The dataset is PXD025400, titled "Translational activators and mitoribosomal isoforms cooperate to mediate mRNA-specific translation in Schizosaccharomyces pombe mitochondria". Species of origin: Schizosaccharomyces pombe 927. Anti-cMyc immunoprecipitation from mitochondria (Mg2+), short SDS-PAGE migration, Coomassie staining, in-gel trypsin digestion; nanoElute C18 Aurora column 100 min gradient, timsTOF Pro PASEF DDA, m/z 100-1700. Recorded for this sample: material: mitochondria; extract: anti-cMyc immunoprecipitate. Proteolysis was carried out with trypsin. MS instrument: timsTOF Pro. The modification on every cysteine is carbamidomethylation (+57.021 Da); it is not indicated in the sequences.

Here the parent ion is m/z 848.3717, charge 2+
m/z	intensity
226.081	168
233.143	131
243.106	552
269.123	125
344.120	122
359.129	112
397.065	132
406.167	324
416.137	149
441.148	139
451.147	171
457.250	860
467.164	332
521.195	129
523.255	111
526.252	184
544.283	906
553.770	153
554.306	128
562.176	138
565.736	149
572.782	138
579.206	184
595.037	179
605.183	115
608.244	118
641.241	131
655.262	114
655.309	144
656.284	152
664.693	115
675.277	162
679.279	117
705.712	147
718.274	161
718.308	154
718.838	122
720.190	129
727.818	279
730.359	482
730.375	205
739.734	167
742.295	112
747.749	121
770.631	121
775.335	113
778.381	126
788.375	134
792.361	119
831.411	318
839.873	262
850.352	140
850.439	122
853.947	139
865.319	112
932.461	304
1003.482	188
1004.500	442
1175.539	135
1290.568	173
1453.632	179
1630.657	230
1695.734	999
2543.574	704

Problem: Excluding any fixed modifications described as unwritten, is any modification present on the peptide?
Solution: No, none to report.

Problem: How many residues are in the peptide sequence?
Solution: 15 residues.

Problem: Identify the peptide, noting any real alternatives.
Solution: NQYDGDATTWSPQGR (0.99)

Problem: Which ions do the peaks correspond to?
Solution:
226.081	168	b_2-NH3
233.143	131	none
243.106	552	b_2
269.123	125	none
344.120	122	none
359.129	112	none
397.065	132	none
406.167	324	b_3
416.137	149	none
441.148	139	none
451.147	171	YDGD internal
457.250	860	y_4
467.164	332	none
521.195	129	b_4
523.255	111	none
526.252	184	none
544.283	906	y_5
553.770	153	none
554.306	128	none
562.176	138	none
565.736	149	none
572.782	138	none
579.206	184	none
595.037	179	none
605.183	115	none
608.244	118	none
641.241	131	none
655.262	114	none
655.309	144	none
656.284	152	none
664.693	115	none
675.277	162	none
679.279	117	none
705.712	147	none
718.274	161	none
718.308	154	y_13-H2O++
718.838	122	none
720.190	129	none
727.818	279	none
730.359	482	y_6
730.375	205	none
739.734	167	none
742.295	112	none
747.749	121	none
770.631	121	none
775.335	113	none
778.381	126	none
788.375	134	none
792.361	119	none
831.411	318	y_7
839.873	262	precursor-NH3++
850.352	140	none
850.439	122	none
853.947	139	none
865.319	112	b_8
932.461	304	y_8
1003.482	188	y_9
1004.500	442	none
1175.539	135	y_11
1290.568	173	y_12
1453.632	179	y_13
1630.657	230	none
1695.734	999	precursor
2543.574	704	none